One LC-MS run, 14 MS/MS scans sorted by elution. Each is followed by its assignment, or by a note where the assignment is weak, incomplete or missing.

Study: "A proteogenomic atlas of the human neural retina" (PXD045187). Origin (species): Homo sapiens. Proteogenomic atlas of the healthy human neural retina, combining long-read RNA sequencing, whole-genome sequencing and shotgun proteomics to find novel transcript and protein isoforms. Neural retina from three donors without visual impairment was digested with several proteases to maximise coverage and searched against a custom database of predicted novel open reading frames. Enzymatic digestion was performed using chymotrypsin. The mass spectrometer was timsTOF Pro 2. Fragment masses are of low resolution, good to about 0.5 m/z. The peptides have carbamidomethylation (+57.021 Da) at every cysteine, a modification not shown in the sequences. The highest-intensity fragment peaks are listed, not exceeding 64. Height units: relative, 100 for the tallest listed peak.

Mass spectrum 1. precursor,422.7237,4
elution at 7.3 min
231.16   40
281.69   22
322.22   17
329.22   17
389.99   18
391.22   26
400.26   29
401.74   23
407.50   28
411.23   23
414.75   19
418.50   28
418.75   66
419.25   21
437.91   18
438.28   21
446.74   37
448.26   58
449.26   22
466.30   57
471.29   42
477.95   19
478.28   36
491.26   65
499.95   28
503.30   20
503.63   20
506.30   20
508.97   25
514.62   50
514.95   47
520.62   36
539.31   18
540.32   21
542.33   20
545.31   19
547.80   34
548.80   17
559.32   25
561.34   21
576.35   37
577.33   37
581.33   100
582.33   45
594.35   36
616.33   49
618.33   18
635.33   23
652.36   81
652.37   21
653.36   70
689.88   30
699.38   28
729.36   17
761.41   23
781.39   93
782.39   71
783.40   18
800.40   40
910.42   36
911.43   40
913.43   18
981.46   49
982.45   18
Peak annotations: 329.22 b3, 389.99 b7^2, 391.22 y6^2, 418.50 parent-H2O^4, 448.26 y3-H2O, 466.30 y3, 491.26 y8^2, 503.30 b13^3, 520.62 y13^3, 545.31 b10-H2O^2, 547.80 y9^2, 576.35 b5-H2O, 577.33 b5-NH3, 581.33 y4, 582.33 y4 iso1, 594.35 b5, 616.33 y10^2, 635.33 y5-NH3, 652.36 y5, 689.88 b12^2, 781.39 y6, 910.42 y7, 981.46 y8, 982.45 y8 iso1
Top candidate: KEAKHIAEEADRKY (secure)
Intensity explained: 47%; Bonds covered: 12 of 13; Observed mass: 1686.866 Da; Residues whose order the peaks leave open: E2-A3

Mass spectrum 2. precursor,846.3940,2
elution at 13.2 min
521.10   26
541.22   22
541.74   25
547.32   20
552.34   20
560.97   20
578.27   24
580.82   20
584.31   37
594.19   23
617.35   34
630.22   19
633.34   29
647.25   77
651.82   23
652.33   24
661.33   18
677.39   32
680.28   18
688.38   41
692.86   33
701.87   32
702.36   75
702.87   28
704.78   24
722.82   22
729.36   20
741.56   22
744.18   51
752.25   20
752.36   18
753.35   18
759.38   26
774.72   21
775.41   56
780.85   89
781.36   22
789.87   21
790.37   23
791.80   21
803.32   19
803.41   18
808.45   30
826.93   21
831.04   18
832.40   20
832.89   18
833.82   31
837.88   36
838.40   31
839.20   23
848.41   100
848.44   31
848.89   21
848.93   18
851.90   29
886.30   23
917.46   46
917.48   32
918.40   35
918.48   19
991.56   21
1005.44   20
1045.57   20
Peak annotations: 580.82 y11^2, 617.35 y5, 630.22 b6-NH3, 647.25 b6, 688.38 y6, 701.87 y13^2, 759.38 y14^2, 775.41 y7, 917.46 y9, 1045.57 y10
Top candidate: SSDQNDKAASAAREEL (secure)
Intensity explained: 20%; Bonds covered: 8 of 15; Observed mass: 1690.773 Da; Residues whose order the peaks leave open: Q4-N5, A12-L16

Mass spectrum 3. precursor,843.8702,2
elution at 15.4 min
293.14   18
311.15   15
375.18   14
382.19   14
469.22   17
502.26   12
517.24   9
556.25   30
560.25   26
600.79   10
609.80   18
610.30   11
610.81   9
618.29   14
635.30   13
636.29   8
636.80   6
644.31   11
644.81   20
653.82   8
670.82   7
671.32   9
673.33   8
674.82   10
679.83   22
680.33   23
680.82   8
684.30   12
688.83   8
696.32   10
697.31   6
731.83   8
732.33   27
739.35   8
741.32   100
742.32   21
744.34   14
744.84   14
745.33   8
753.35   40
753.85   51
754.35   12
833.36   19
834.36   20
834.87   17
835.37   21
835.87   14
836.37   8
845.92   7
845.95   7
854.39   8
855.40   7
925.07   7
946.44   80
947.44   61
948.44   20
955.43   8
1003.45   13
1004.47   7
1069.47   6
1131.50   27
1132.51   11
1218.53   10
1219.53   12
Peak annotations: 293.14 y2-H2O, 311.15 y2, 382.19 y3, 469.22 y4, 502.26 b9^2, 517.24 b4, 556.25 y5, 609.80 b11^2, 618.29 b5, 684.30 y6, 732.33 b6, 741.32 y7, 742.32 y7 iso1, 753.35 b14^2, 833.36 b7, 834.87 parent-H2O^2, 854.39 y8, 946.44 b8, 947.44 b8 iso1, 955.43 y9, 1003.45 b9, 1004.47 b9 iso1, 1069.47 y10, 1131.50 b10, 1132.51 b10 iso1, 1218.53 b11
Top candidate: RCEATNTIGQSSAEY (secure)
Intensity explained: 56%; Bonds covered: 11 of 14; Observed mass: 1685.726 Da; Residues whose order the peaks leave open: R1-A4

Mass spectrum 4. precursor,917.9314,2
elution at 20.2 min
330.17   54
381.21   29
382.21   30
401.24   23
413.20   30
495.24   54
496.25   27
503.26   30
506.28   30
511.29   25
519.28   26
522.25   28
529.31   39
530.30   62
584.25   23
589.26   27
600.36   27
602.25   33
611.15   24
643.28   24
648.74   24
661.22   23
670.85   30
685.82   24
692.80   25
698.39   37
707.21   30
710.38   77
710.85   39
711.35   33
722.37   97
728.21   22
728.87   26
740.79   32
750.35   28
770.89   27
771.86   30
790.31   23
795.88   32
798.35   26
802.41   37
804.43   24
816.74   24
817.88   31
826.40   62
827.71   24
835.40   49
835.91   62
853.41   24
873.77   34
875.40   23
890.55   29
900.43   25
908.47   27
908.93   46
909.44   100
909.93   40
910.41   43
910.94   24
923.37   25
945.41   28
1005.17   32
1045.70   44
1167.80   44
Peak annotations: 381.21 y3, 401.24 b4, 495.24 y4, 511.29 b5-H2O, 529.31 b5, 643.28 b7, 722.37 y6, 835.40 y7, 875.40 y8-NH3, 908.93 parent-H2O^2
Top candidate: ASNKQGGQGDGIQVNSQF (probable)
Intensity explained: 18%; Bonds covered: 7 of 17; Observed mass: 1833.848 Da; Residues whose order the peaks leave open: A1-K4, Q8-G11, Q13-V14, S16-F18

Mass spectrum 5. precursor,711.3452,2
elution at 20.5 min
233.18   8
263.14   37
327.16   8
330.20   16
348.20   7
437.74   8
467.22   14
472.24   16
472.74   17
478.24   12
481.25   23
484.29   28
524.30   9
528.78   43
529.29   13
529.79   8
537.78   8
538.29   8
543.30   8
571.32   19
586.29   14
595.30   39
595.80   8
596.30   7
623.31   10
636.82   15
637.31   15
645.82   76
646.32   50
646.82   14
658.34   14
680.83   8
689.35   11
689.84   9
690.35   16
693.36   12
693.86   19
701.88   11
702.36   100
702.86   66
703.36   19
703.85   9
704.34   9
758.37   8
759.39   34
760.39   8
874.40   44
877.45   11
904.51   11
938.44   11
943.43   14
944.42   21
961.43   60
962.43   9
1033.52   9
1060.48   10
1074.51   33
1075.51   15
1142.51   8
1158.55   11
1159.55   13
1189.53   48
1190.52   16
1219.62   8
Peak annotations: 233.18 y2, 330.20 y3-H2O, 348.20 y3, 437.74 b10^2, 467.22 b6-NH3, 481.25 b11^2, 484.29 b6, 537.78 b12^2, 543.30 a7, 571.32 b7, 595.30 b13^2, 645.82 b14^2, 658.34 b8, 702.36 parent-H2O^2, 759.39 b9, 760.39 b9 iso1, 874.40 b10, 938.44 y9, 943.43 b11-H2O, 944.42 b11-NH3, 961.43 b11, 962.43 b11 iso1, 1074.51 b12, 1075.51 b12 iso1, 1189.53 b13
Top candidate: RGAGAASSTDSLDTL (secure)
Intensity explained: 53%; Bonds covered: 9 of 14; Observed mass: 1420.676 Da; Residues whose order the peaks leave open: R1-A6

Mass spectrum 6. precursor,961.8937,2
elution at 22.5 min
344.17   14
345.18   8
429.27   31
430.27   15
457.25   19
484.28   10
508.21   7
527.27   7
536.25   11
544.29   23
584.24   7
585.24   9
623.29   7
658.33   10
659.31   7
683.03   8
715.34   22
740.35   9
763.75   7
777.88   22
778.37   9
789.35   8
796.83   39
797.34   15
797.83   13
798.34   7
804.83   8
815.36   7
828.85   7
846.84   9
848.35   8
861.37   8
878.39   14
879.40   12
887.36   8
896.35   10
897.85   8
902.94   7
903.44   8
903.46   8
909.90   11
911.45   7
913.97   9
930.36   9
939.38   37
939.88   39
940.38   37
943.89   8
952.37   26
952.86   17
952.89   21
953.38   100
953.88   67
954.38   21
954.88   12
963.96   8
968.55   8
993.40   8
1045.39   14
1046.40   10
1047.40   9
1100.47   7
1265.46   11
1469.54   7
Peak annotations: 344.17 b3, 429.27 a4, 457.25 b4, 484.28 y5, 527.27 b5-NH3, 544.29 b5, 658.33 b6, 715.34 b7, 797.34 y8-H2O, 815.36 y8, 861.37 b8-NH3, 878.39 b8, 896.35 b17^2 or y17-H2O^2, 930.36 y9, 953.38 parent-H2O^2, 953.88 parent-NH3^2, 993.40 b9, 1045.39 y10, 1046.40 y10 iso1, 1265.46 y12
Top candidate: LDDISNGYDDSEDGGHTL (secure)
Intensity explained: 42%; Bonds covered: 9 of 17; Observed mass: 1921.773 Da; Residues whose order the peaks leave open: L1-D3, S11-D13, G14-L18

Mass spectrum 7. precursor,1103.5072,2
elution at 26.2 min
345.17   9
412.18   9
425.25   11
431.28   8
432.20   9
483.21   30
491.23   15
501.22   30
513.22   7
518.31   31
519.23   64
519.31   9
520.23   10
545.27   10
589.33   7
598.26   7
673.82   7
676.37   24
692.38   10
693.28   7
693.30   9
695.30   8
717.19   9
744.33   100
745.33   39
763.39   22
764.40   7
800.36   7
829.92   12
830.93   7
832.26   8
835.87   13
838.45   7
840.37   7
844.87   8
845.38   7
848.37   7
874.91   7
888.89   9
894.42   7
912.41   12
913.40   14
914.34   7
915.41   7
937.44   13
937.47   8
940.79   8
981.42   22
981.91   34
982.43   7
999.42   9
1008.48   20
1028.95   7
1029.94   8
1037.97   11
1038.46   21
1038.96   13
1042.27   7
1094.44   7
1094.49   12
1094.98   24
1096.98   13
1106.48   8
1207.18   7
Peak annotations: 431.28 y4, 491.23 a6, 501.22 b6-H2O, 518.31 y5, 519.23 b6, 589.33 y6, 598.26 b7-H2O, 676.37 y7, 744.33 b8, 745.33 b8 iso1, 763.39 y8, 764.40 y8 iso1, 894.42 b10-H2O, 912.41 b10, 937.44 y10, 981.42 b11-H2O, 999.42 b11, 1008.48 y11, 1094.49 parent-H2O^2
Top candidate: GSSASEPQPASQAASSSSASADLL (probable)
Intensity explained: 49%; Bonds covered: 11 of 23; Observed mass: 2205.000 Da; Residues whose order the peaks leave open: G1-E6, P7-Q8, P9-A10, Q12-A13, A21-L24

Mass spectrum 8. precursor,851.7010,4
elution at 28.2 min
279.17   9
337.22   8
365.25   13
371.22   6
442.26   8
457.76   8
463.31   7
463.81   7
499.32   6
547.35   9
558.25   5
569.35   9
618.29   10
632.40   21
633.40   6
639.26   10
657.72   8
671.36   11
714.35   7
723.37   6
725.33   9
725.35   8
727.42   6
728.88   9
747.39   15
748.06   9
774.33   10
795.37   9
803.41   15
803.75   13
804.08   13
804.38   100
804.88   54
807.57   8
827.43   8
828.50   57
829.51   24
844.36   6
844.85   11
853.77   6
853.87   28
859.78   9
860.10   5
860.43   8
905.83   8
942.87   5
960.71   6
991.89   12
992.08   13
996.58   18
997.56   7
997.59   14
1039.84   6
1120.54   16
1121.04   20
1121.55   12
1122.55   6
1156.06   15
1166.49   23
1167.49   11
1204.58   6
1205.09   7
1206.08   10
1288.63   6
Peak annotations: 337.22 y6^2 or a4, 365.25 b4, 371.22 y3-NH3, 558.25 y5-H2O, 632.40 b7, 633.40 b7 iso1, 639.26 y17^3, 671.36 y18^3, 747.39 y20^3, 803.75 y22^3, 828.50 b9, 829.51 b9 iso1, 860.10 y15^2, 960.71 b20^2, 996.58 b11, 997.56 b11 iso1, 1121.04 y20^2, 1156.06 y21^2, 1204.58 y22^2, 1288.63 y24^2
Top candidate: VPAPPVAPVPAPAPMPPVHPPPPM[Oxidation]EDEPTSKKL (favoured); alternatively VPAPPVAPVPAPAPM[Oxidation]PPVHPPPPMEDEPTSKKL (outside chance)
The peaks do not settle the modification site.
Observed mass: 3402.775 Da

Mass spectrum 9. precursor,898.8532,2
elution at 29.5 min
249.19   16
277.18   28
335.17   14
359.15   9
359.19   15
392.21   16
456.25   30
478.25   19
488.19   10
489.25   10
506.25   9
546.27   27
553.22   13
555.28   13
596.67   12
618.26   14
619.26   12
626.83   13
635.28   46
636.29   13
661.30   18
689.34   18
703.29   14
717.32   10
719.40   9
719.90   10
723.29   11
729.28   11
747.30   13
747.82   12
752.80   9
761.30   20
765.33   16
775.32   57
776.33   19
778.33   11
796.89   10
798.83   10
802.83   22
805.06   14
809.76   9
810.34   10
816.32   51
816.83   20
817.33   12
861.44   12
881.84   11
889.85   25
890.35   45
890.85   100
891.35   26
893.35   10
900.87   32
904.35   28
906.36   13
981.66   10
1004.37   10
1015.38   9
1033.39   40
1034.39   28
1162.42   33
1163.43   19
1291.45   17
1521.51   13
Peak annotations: 249.19 a2, 277.18 b2, 335.17 y2-NH3, 392.21 b3, 478.25 a4, 488.19 b4-H2O, 489.25 y3 or b4-NH3, 506.25 b4, 546.27 y4, 618.26 b5-NH3, 635.28 b5, 636.29 b5 iso1, 661.30 y5, 703.29 y11^2, 723.29 b12^2, 747.30 b6-NH3, 775.32 y6, 776.33 y6 iso1, 816.32 b13^2, 890.35 parent-H2O^2, 893.35 b7, 904.35 y7, 1004.37 b8-H2O, 1015.38 y8-H2O, 1033.39 y8, 1034.39 y8 iso1, 1162.42 y9, 1163.43 y9 iso1, 1291.45 y10
Top candidate: YLDNEEEENDGHWF (secure)
Intensity explained: 52%; Bonds covered: 11 of 13; Observed mass: 1795.692 Da; Residues whose order the peaks leave open: Y1-L2, G11-H12

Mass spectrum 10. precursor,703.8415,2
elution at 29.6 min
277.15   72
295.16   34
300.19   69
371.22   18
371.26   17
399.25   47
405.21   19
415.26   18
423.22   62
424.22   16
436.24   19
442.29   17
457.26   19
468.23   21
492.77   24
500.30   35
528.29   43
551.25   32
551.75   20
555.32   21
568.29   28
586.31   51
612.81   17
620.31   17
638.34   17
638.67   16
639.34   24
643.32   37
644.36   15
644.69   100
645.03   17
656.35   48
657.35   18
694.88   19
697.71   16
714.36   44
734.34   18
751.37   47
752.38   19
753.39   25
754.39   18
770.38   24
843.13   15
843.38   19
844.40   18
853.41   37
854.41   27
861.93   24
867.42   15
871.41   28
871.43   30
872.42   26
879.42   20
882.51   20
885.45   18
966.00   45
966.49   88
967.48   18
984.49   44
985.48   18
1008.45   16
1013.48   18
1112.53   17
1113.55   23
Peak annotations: 277.15 y2-H2O, 295.16 y2, 300.19 b3, 371.22 a4, 399.25 b4, 405.21 y3-H2O, 423.22 y3, 424.22 y3 iso1, 500.30 a5, 528.29 b5, 620.31 y5-NH3, 638.34 b6-H2O, 639.34 b6-NH3, 656.35 b6, 657.35 b6 iso1, 694.88 parent-H2O^2, 734.34 y6-NH3, 751.37 y6, 753.39 b7-NH3, 770.38 b7, 853.41 b8-H2O, 871.43 b8, 879.42 y7, 966.49 b9-H2O, 984.49 b9, 985.48 b9 iso1, 1008.45 y8, 1112.53 b10
Top candidate: VEAVEQNTLQEF (secure)
Intensity explained: 51%; Bonds covered: 8 of 11; Observed mass: 1405.668 Da; Residues whose order the peaks leave open: V1-A3, E11-F12

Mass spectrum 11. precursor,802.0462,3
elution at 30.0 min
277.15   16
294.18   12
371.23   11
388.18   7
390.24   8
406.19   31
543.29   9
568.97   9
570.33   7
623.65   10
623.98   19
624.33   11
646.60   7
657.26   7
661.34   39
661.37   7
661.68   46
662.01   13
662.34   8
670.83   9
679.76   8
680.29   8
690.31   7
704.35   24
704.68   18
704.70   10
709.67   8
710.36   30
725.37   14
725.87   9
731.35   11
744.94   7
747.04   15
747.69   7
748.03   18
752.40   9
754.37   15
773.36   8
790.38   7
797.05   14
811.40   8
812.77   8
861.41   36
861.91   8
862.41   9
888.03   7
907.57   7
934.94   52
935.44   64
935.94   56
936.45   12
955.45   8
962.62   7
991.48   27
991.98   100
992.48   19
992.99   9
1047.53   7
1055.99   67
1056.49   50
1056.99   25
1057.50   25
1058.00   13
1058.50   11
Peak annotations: 294.18 y2, 390.24 b4, 661.34 b7, 704.68 b22^3, 725.37 b16^2, 811.40 y6, 861.41 b19^2, 934.94 b20^2, 955.45 y8, 991.98 b21^2, 1055.99 b22^2
Top candidate: GKGFGDVGEAKGGSTTGSQFLEQF (probable)
Intensity explained: 31%; Bonds covered: 8 of 23; Observed mass: 2403.117 Da; Residues whose order the peaks leave open: G1-F4, G5-V7, G8-T16, G17-S18, Q23-F24

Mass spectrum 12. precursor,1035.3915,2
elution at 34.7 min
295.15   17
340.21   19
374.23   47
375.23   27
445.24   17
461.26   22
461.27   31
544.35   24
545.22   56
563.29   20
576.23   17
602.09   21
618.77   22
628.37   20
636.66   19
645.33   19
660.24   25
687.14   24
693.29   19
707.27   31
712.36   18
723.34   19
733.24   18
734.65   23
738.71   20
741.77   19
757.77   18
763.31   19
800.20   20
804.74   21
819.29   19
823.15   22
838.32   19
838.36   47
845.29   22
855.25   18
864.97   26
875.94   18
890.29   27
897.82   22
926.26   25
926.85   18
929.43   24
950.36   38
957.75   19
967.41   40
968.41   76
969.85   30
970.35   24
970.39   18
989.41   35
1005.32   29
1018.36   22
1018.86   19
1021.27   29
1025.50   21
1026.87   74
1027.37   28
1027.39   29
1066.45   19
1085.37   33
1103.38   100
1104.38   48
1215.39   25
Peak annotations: 374.23 y3, 461.27 y4, 545.22 b4, 660.24 b5, 723.34 y6, 838.36 y7, 890.29 b7, 950.36 y8-NH3, 967.41 y8, 1026.87 parent-H2O^2, 1066.45 y9, 1085.37 b9-H2O, 1103.38 b9, 1104.38 b9 iso1, 1215.39 b10-NH3
Top candidate: EDNWDDDNVEDDFSNQL (secure)
Intensity explained: 36%; Bonds covered: 9 of 16; Observed mass: 2068.768 Da; Residues whose order the peaks leave open: E1-W4, D12-F13, N15-L17

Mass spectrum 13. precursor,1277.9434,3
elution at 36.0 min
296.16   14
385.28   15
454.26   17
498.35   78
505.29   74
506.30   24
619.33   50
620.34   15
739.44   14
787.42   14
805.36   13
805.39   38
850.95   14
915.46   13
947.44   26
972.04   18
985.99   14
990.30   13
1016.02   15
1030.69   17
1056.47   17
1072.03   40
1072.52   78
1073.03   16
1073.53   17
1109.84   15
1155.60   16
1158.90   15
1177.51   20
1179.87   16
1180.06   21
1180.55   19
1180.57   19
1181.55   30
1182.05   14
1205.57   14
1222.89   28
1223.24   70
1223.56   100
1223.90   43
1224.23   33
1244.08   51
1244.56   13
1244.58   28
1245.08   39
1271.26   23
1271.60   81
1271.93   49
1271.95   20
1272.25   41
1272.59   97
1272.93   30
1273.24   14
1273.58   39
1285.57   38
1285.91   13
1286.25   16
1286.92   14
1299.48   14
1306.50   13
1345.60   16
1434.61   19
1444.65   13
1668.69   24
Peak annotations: 385.28 b4, 498.35 b5, 505.29 y4, 506.30 y4 iso1, 619.33 y5, 620.34 y5 iso1, 739.44 b8, 787.42 y7-H2O, 805.39 y7, 915.46 b18^2, 947.44 y9, 1072.52 b21^2, 1177.51 y11, 1180.06 b23^2, 1244.08 b24^2, 1271.93 parent-H2O^3, 1345.60 y13
Top candidate: LLTGIPGSPEPEHGSVQESQVSEQPATEAAGENPLEF (probable)
Intensity explained: 32%; Bonds covered: 12 of 36; Observed mass: 3830.808 Da; Residues whose order the peaks leave open: L1-G4, P6-S8, P9-E18, S19-V21, S22-E23, P25-A26, T27-E28, G31-E32, P34-F37

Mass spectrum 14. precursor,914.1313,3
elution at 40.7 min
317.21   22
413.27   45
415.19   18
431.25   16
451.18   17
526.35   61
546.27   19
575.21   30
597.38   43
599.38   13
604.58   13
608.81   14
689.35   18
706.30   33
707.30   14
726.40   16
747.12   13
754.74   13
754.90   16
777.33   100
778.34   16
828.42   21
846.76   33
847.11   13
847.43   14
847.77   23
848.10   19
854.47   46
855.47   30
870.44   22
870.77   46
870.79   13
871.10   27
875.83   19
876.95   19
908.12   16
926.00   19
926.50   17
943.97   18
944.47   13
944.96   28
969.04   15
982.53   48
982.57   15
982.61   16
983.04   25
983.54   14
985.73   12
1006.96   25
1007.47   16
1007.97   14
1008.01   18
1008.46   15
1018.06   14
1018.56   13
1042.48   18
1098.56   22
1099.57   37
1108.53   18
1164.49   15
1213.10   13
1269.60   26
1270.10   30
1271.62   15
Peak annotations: 317.21 y4, 413.27 b4, 431.25 y6, 526.35 b5, 546.27 y7, 597.38 b6, 706.30 y8, 707.30 y8 iso1, 726.40 b7, 777.33 y9, 778.34 y9 iso1, 854.47 b8, 855.47 b8 iso1, 908.12 parent-H2O^3, 926.00 b17^2, 943.97 y19^2, 982.53 b18^2, 1018.06 b19^2, 1098.56 b20^2, 1108.53 y22^2, 1164.49 y23^2, 1270.10 b25^2
Top candidate: AIDLIAEQPVSEVETRVIACDGGGGAL (secure)
Intensity explained: 45%; Bonds covered: 12 of 26; Observed mass: 2739.372 Da; Residues whose order the peaks leave open: A1-L4, P9-V17, A26-L27